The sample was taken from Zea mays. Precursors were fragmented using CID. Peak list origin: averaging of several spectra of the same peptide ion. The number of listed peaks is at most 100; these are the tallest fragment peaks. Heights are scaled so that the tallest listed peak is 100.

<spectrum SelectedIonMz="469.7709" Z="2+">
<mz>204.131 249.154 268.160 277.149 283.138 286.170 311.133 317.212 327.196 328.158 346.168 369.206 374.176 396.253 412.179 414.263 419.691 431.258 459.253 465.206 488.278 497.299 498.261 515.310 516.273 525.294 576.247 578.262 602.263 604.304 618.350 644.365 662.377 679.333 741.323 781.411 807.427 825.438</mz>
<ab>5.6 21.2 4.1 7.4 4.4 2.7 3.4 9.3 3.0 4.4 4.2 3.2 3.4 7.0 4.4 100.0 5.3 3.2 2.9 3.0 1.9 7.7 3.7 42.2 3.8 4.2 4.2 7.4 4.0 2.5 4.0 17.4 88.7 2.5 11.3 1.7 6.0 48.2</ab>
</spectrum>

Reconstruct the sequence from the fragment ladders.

Precursor m/z 469.7709 at 2+ works out to 937.527 Da neutral mass.

For the y series, read from the C-terminus and start from water plus a proton (19.018):
y2 204.131: +185.113 = possibly G + K
y3 317.212: +113.081 = L/I
y4 414.263: +97.051 = P
y5 515.310: +101.047 = T
y6 662.377: +147.067 = F
y7 825.438: +163.061 = Y
Mass difference, last y ion to MH+: 113.10 = L/I

Combined: LYFTPL[185.113 Da]. These steps give only the mass of each gap. Mass does not tell L from I, so L stands for either.

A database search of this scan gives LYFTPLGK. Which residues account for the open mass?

GK weighs 185.116, for the gap of 185.113.
Peptide mass: 937.527 Da (calculated).

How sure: firm
Ion assignments:
mz,ion
414.263,y4
662.377,y6
825.438,y7
515.310,y5
249.154,a2
644.365,y6-H2O
317.212,y3
497.299,y5-H2O
277.149,b2
396.253,y4-H2O
807.427,y7-H2O
204.131,y2
328.158,internal FTP-H2O
283.138,internal YF-CO
412.179,internal YFT
346.168,internal FTP
268.160,internal PLG
311.133,internal YF
369.206,internal TPLG
459.253,internal FTPL
604.304,b5-H2O